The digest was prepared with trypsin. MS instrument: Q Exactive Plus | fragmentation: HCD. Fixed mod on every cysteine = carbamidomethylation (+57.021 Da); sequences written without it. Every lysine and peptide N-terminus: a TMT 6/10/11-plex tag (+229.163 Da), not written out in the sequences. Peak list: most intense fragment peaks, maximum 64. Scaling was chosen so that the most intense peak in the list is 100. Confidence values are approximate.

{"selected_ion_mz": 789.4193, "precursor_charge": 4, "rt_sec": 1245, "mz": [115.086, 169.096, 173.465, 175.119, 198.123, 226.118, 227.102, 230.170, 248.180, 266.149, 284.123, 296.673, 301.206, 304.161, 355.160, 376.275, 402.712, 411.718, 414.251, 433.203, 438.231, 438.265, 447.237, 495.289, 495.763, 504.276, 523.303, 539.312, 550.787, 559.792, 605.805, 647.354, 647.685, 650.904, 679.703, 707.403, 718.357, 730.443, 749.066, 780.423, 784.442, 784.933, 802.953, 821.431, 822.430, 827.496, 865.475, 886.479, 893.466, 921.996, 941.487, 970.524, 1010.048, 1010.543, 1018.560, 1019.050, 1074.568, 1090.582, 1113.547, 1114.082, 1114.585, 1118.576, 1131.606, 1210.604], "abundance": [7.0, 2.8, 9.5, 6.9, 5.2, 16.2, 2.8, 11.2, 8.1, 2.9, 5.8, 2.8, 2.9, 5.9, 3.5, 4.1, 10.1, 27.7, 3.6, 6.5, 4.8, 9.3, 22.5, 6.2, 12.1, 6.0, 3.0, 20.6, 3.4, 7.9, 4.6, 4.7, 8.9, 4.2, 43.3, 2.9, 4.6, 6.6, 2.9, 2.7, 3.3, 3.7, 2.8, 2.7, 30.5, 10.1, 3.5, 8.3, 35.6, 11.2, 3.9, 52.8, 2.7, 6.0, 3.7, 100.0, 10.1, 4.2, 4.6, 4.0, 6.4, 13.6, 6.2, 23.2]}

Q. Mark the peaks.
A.
* 175.12 = y(1)
* 304.16 = y(2)
* 433.20 = y(3)
* 1113.55 = y(9)
* 1210.60 = y(10)
* 605.81 = y(10) 2+
* 886.48 = y(13) 2+
* 922.00 = y(14) 2+
* 970.52 = y(15) 2+
* 647.35 = y(15) 3+
* 1019.05 = y(16) 2+
* 679.70 = y(16) 3+
* 1131.61 = y(18) 2+
* 301.21 = b(1)
* 438.27 = b(2)
* 539.31 = b(3)
* 707.40 = b(5)
* 822.43 = b(6)
* 411.72 = b(6) 2+
* 893.47 = b(7)
* 447.24 = b(7) 2+
* 495.76 = b(8) 2+
* 1118.58 = b(9)
* 559.79 = b(9) 2+
* 1010.05 = y(16)-H2O 2+
* 1010.54 = y(16)-NH3 2+
* 1074.57 = y(17)-NH3 2+
* 402.71 = b(6)-H2O 2+
* 438.23 = b(7)-H2O 2+
* 550.79 = b(9)-H2O 2+
* 865.48 = a(7)
* 1090.58 = a(9)
* 169.10 = int PA
* 198.12 = int PQ-CO
* 226.12 = int PQ
* 266.15 = int PPA
* 284.12 = int PAD
* 355.16 = int PADA
* 730.44 = int PAGFK
* 827.50 = int PPAGFK
* 230.17 = cleaved tag
* 647.69 = y(15) 3+ isotope

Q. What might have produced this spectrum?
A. AHTPADAPQPPAGFKPPQLLNDEER 99%

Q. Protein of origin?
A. C2H2-type domain-containing protein (CTHT_0023000, G0S4J0, Chaetomium thermophilum), residues 234 to 258.

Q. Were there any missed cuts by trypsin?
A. Zero missed sites.

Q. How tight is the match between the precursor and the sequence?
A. The calculated m/z comes out at 789.4226, for an error of -4.2 ppm.